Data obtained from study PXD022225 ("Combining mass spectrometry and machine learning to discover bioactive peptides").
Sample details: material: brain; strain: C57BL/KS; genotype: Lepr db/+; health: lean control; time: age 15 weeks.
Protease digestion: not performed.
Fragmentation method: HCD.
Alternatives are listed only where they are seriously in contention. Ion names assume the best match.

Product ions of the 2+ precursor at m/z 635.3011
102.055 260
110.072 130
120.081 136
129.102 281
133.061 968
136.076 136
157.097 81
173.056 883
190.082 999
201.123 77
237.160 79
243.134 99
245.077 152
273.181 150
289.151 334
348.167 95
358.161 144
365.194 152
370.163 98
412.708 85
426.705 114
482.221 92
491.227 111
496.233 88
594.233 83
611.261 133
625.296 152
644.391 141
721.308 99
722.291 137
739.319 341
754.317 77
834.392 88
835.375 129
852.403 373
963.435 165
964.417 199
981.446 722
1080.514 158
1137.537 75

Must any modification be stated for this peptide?
Modifications to report: none.

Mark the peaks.
133.061 y1+, 190.082 y2+, 289.151 y3+, 365.194 b3+, 496.233 b4+, 611.261 b5+, 739.319 b6+, 370.163 b6++, 852.403 b7+, 426.705 b7++, 981.446 b8+, 491.227 b8++, 1080.514 b9+, 1137.537 b10+, 173.056 y2-NH3+, 348.167 b3-NH3+, 594.233 b5-NH3+, 721.308 b6-H2O+, 722.291 b6-NH3+, 834.392 b7-H2O+, 835.375 b7-NH3+, 963.435 b8-H2O+, 964.417 b8-NH3+, 482.221 b8-H2O++, 129.102 internal-VG-CO, 157.097 internal-VG, 243.134 internal-LE, 102.055 immonium E, 110.072 immonium H

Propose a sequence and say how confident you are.
QVHMDQLEVGN [very high, 99%]

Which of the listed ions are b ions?
b3, b4, b5, b6, b7, b8, b9 and b10.

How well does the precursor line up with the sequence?
A theoretical m/z of 635.2982 puts the error at +4.5 ppm.

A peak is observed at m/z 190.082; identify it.
The signal at m/z 190.082 is annotated y2+: the last 2 residues (GN), charge 1+.